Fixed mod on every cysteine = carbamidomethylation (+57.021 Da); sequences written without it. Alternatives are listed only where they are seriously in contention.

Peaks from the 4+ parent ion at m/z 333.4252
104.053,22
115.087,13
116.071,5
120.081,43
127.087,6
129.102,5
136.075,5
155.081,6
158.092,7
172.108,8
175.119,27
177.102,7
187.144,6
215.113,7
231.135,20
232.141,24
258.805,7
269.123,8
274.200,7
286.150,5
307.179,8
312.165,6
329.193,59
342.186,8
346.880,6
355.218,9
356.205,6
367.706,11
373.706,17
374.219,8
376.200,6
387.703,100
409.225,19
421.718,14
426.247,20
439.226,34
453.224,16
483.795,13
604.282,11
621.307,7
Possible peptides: {"GR(+14.02)GGFDR(+14.02)MPPGR": "85%", "other": "15%"}
Theoretical neutral mass: 1329.6724 Da
Precursor mass error: -0.5 ppm
Share of listed intensity explained: 63%
Protein match: Heterogeneous nuclear ribonucleoprotein K (HNRNPK, P61978)
Annotation:
104.05  Imm-M
120.08  Imm-F
127.09  int. PG-CO
155.08  int. PG
158.09  y1-NH3
175.12  y1
215.11  y2-NH3
232.14  y2
258.81  b7+++
286.15  int. DR(+14.02)
312.17  y3-NH3
329.19  y3
342.19  b4
387.70  b7++
421.72  y7++
426.25  y4
453.22  b8++
604.28  b6

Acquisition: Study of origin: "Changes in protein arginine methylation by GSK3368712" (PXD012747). Biological source: Homo sapiens. The proteins underwent trypsin digestion. Fragmentation: HCD.